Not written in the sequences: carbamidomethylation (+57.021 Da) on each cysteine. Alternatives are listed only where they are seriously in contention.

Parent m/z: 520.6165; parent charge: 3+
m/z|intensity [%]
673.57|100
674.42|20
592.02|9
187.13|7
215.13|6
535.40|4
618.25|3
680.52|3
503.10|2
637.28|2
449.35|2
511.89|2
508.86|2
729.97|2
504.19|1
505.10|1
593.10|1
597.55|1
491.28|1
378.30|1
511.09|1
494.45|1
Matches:
* TLYLVQVATGAMHR: 0.90
PTMs: none | Formula: C69H114N20O19S | Intensity explained: 73% | Bonds covered: 3 of 13
Assigned peaks: y12++ (673.57) | y11++ (592.02) | a2 (187.13) | b2 (215.13) | y10++ (535.40)

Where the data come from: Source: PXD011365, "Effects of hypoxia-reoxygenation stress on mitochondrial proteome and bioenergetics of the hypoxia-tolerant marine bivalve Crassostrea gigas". The biological material was derived from Magallana gigas. Experimental condition: material: gill mitochondria; extract: phosphoprotein-enriched mitochondrial proteins. Enzyme: trypsin. Fragments were measured at unit resolution, so match them within 0.5 m/z.